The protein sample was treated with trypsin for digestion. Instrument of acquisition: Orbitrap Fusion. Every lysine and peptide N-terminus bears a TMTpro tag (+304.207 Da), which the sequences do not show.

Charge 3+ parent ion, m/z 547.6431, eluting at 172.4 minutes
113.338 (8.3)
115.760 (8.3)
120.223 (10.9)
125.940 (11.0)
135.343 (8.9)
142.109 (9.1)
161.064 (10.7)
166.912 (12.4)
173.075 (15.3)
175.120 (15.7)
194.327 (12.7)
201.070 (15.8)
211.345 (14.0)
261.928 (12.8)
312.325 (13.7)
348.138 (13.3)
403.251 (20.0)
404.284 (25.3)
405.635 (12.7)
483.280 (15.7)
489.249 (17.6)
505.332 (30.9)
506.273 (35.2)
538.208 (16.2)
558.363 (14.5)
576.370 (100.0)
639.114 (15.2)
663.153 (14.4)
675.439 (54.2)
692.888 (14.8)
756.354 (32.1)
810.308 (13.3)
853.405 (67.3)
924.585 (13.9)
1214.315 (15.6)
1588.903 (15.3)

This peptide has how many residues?
A total of 12 residues.

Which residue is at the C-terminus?
Arginine, symbol R.

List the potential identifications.
#1 VTAVIPCFPYAR: confident, 99%

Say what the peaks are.
576.370 b3, 853.405 y7, 675.439 b4, 506.273 y4, 756.354 y6, 505.332 b2, 404.284 b1, 489.249 y4-NH3, 201.070 internal PC, 175.120 y1, 173.075 internal PC-CO, 558.363 b3-H2O, 348.138 internal PCF